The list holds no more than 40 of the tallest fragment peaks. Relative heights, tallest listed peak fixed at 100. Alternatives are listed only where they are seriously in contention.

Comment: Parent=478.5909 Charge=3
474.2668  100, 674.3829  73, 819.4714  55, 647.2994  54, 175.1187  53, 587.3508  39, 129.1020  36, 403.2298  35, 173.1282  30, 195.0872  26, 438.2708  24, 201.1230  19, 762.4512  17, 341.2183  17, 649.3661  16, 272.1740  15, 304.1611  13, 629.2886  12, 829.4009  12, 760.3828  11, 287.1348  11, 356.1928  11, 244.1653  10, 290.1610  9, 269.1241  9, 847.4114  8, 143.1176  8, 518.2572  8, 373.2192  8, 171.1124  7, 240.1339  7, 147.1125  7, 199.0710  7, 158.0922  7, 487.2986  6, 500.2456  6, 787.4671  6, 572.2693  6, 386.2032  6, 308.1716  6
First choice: KQSSSEISLAVER
Est. probability: 99%
Modifications: none
Calculated mass: 1432.7522 Da
Precursor mass error: -0.9 ppm
Explained intensity: 65%
Stretches of unproven order: K1-S5
Peak annotations: AV-CO internal 143.1176, y1-NH3 158.0922, AV internal 171.1124, IS-CO internal 173.1282, y1 175.1187, IS internal 201.1230, b2-NH3 240.1339, y2-NH3 287.1348, y2 304.1611, y3-NH3 386.2032, y3 403.2298, y4 474.2668, b5-H2O 500.2456, b5 518.2572, y5 587.3508, b6-H2O 629.2886, b6 647.2994, y6 674.3829, b7 760.3828, y7 787.4671, b8-H2O 829.4009, b8 847.4114
Probable co-eluting peptide: HGLYLPTR, charge 2, m/z 478.77; its peaks: b2 195.0872, b3 308.1716, y3 373.2192, y5 649.3661, y6 762.4512, y7 819.4714

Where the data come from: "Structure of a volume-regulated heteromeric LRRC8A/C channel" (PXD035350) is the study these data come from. The study covers Homo sapiens and Mus musculus. Digestion of the proteins employed trypsin. Instrument of acquisition: Orbitrap Exploris 480.